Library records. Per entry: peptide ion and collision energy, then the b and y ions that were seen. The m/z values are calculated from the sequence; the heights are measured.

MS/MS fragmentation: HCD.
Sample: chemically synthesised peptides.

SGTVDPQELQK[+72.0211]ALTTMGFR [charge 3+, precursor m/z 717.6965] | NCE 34
[145.061:41] b2
[175.119:177] y1
[246.108:244] b3
[322.187:52] y2
[345.177:49] b4
[379.209:255] y3
[460.204:163] b5
[510.249:241] y4
[548.795:22] y9^2
[611.297:521] y5
[628.312:48] b11^2
[685.315:67] b7
[712.345:1000] y6
[814.358:170] b8
[825.429:876] y7
[846.443:44] y14^2
[896.466:862] y8
[927.442:110] b9
[1032.525:12] y18^2
[1055.500:156] b10
[1096.582:429] y9
[1224.641:189] y10
[1255.616:35] b11
[1326.654:41] b12
[1337.725:85] y11
[1466.767:70] y12

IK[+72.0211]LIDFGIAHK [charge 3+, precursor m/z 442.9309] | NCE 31
[147.113:286] y1
[178.108:22] y3^2
[214.149:5] b3^2
[234.650:34] y4^2
[263.161:169] y5^2
[270.691:17] b4^2
[314.207:1000] b2
[336.695:464] y6^2
[355.209:575] y3
[394.208:23] y7^2
[427.292:701] b3
[450.751:39] y8^2
[468.293:267] y4
[507.293:54] y9^2
[525.314:722] y5
[540.376:69] b4
[607.351:168] y10^2
[655.403:441] b5
[672.383:97] y6
[787.410:388] y7
[859.492:68] b7
[900.494:133] y8
[1013.578:31] y9

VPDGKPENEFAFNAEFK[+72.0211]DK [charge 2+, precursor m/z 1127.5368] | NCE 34
[147.113:192] y1
[197.128:281] b2
[262.140:339] y2
[312.155:305] b3
[369.177:310] b4
[462.256:721] y3
[497.272:1000] b5
[609.324:679] y4
[723.367:89] b7
[738.367:273] y5
[809.404:320] y6
[879.404:89] y14^2
[923.447:382] y7
[971.963:140] y16^2
[1070.515:445] y8
[1078.003:123] y18^2
[1113.521:85] b10
[1141.552:298] y9
[1288.621:322] y10
[1417.663:76] y11
[1531.706:153] y12
[1757.802:758] y14

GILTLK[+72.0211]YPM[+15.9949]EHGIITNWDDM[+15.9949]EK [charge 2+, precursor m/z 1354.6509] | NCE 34
[147.113:325] y1
[171.113:346] b2
[276.155:247] y2
[284.197:740] b3
[385.245:1000] b4
[423.191:284] y3
[498.329:369] b5
[538.218:291] y4
[698.445:255] b6
[861.508:266] b7

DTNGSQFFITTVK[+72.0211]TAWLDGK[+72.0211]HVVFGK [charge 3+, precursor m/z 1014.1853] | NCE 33
[147.113:177] y1
[204.134:34] y2
[217.082:1000] b2
[351.203:29] y3
[450.271:14] y4
[475.178:12] b5
[549.340:9] y5
[686.398:12] y6
[943.536:24] y8
[1058.563:21] y9
[1171.647:18] y10
[1355.716:9] y23^2
[1357.726:13] y11
[1428.763:16] y12
[1529.811:13] y13

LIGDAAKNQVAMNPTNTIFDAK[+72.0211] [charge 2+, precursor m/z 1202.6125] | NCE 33
[227.175:600] b2
[399.224:837] b4
[470.261:473] b5
[541.298:892] b6
[541.304:892] b11^2
[669.393:532] b7
[911.495:690] b9
[1010.563:603] b10
[1089.528:817] y20^2
[1212.641:678] b12
[1326.683:1000] b13

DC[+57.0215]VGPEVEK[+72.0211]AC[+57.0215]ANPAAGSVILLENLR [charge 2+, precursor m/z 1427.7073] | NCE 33
[175.119:262] y1
[288.203:94] y2
[402.246:388] y3
[432.155:66] b4
[531.289:307] y4
[644.373:439] y5
[757.457:510] y6
[870.541:307] y7
[969.609:104] y8
[1056.641:114] y9
[1113.663:476] y10
[1184.700:162] y11
[1352.790:1000] y13
[1466.833:254] y14
[1537.870:170] y15